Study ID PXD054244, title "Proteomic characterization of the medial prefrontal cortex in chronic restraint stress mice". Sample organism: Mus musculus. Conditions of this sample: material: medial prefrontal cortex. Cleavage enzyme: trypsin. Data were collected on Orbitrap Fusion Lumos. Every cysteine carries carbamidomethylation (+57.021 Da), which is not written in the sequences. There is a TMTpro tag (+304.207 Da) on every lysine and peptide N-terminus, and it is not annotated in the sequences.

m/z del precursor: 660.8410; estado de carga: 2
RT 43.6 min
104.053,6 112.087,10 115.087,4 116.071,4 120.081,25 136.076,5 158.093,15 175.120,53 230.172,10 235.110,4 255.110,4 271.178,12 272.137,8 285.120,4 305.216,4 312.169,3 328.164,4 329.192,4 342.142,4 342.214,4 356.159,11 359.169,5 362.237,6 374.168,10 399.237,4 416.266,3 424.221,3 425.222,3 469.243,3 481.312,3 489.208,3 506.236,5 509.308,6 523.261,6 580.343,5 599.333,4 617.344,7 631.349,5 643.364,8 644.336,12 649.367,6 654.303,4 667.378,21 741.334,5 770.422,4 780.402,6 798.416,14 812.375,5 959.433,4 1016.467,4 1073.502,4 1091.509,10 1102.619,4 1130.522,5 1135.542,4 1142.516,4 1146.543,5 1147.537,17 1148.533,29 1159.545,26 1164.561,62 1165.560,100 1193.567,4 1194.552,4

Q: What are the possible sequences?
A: GFASMFSNR, secure, 99%

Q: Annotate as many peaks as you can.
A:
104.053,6 [immonium M] 112.087,10 [immonium R-17] 115.087,4 [n/a] 116.071,4 [n/a] 120.081,25 [immonium F] 136.076,5 [n/a] 158.093,15 [y1-17] 175.120,53 [y1] 230.172,10 [n/a] 235.110,4 [n/a] 255.110,4 [n/a] 271.178,12 [n/a] 272.137,8 [y2-17] 285.120,4 [n/a] 305.216,4 [whole tag] 312.169,3 [n/a] 328.164,4 [n/a] 329.192,4 [n/a] 342.142,4 [n/a] 342.214,4 [n/a] 356.159,11 [n/a] 359.169,5 [y3-17] 362.237,6 [b1] 374.168,10 [n/a] 399.237,4 [n/a] 416.266,3 [n/a] 424.221,3 [n/a] 425.222,3 [n/a] 469.243,3 [n/a] 481.312,3 [a2] 489.208,3 [n/a] 506.236,5 [y4-17] 509.308,6 [b2] 523.261,6 [y4] 580.343,5 [b3] 599.333,4 [n/a] 617.344,7 [n/a] 631.349,5 [n/a] 643.364,8 [n/a] 644.336,12 [n/a] 649.367,6 [b4-18] 654.303,4 [y5] 667.378,21 [b4] 741.334,5 [y6] 770.422,4 [a5] 780.402,6 [b5-18] 798.416,14 [b5] 812.375,5 [y7] 959.433,4 [y8] 1016.467,4 [n/a] 1073.502,4 [n/a] 1091.509,10 [n/a] 1102.619,4 [n/a] 1130.522,5 [n/a] 1135.542,4 [n/a] 1142.516,4 [n/a] 1146.543,5 [b8] 1147.537,17 [n/a] 1148.533,29 [n/a] 1159.545,26 [n/a] 1164.561,62 [n/a] 1165.560,100 [n/a] 1193.567,4 [n/a] 1194.552,4 [n/a]

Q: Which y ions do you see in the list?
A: y1, y4, y5, y6, y7 and y8.